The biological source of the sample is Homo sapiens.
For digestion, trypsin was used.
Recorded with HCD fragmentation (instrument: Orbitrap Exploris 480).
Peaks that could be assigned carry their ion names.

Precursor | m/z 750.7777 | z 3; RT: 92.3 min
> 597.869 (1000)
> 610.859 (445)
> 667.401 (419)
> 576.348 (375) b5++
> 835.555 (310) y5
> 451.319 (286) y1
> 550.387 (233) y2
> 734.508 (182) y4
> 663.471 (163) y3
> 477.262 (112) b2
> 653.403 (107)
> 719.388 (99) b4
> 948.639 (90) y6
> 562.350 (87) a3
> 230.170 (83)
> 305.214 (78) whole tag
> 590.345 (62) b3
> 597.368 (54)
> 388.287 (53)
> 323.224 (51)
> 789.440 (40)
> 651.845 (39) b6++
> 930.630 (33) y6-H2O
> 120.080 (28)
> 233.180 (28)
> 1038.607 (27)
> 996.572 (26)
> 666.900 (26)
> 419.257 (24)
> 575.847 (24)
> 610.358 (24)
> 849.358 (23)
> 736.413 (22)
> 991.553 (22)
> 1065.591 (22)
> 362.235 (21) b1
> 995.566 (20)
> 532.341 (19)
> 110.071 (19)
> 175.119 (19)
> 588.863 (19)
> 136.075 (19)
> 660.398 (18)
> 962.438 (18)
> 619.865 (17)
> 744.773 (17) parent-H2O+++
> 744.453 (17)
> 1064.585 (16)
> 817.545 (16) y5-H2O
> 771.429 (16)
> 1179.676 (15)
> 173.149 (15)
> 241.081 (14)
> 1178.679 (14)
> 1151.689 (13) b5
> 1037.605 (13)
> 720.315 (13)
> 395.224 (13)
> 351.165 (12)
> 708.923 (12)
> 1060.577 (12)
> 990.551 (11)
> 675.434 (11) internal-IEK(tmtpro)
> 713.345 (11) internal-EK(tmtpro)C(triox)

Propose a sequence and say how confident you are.
(tmtpro)-GDIEK(tmtpro)C(triox)LTAIVK(tmtpro) (prob. 0.90)

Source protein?
Annexin A1 (ANXA1, P04083), residues 258 to 269.

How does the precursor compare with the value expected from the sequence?
By calculation the m/z is 750.7780, which means an error of -0.4 ppm.